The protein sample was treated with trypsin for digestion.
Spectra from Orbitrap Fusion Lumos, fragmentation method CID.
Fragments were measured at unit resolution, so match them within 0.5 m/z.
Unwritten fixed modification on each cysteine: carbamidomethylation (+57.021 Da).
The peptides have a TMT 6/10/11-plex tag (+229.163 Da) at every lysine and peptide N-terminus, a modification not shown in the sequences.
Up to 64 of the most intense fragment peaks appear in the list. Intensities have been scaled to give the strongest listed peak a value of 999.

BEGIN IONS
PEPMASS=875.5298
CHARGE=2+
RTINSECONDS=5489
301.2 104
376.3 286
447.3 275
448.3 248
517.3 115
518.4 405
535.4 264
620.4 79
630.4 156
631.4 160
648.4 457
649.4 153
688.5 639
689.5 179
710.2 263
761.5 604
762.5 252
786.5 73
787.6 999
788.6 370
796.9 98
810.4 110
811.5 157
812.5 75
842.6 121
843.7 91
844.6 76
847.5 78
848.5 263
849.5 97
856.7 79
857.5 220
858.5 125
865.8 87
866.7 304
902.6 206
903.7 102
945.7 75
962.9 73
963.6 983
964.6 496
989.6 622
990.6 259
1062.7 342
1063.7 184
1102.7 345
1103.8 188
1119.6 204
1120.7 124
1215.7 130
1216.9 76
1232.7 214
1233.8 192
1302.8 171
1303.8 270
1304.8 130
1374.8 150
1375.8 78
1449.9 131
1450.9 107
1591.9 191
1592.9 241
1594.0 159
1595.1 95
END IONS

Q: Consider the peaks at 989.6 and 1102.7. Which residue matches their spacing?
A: Measured gap 113.1 versus residue mass 113.1: a match to leucine or isoleucine (L/I).

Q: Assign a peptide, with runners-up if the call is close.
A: AFSLLSDVGLAAK (99%)

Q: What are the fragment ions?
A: 376.3 (y1 +K), 447.3 (y2 +A), 518.4 (y3 +A), 631.4 (y4 +L), 688.5 (y5 +G), 787.6 (y6 +V), 902.6 (y7 +D), 989.6 (y8 +S), 1102.7 (y9 +L), 1215.7 (y10 +L), 1302.8 (y11 +S), 1449.9 (y12 +F), 301.2 (b1 +A), 448.3 (b2 +F), 535.4 (b3 +S), 648.4 (b4 +L), 761.5 (b5 +L), 848.5 (b6 +S), 963.6 (b7 +D), 1062.7 (b8 +V), 1119.6 (b9 +G), 1232.7 (b10 +L), 1303.8 (b11 +A), 1374.8 (b12 +A), 517.3 (b3-H2O), 630.4 (b4-H2O), 945.7 (b7-H2O), 620.4 (a4), 866.7 (precursor-H2O++), 649.4 (b4 13C), 689.5 (y5 13C), 762.5 (b5 13C), 788.6 (y6 13C), 849.5 (b6 13C), 903.7 (y7 13C), 964.6 (b7 13C), 990.6 (y8 13C), 1063.7 (b8 13C), 1103.8 (y9 13C), 1120.7 (b9 13C), 1216.9 (y10 13C), 1233.8 (b10 13C), 1304.8 (b11 13C), 1375.8 (b12 13C), 1450.9 (y12 13C)

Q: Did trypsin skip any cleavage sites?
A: The peptide contains none.

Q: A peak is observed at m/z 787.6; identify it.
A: The annotation at m/z 787.6 is y6, which stands for the last 6 residues (VGLAAK), charge 1+.

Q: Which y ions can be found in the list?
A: y1, y2, y3, y4, y5, y6, y7, y8, y9, y10, y11 and y12.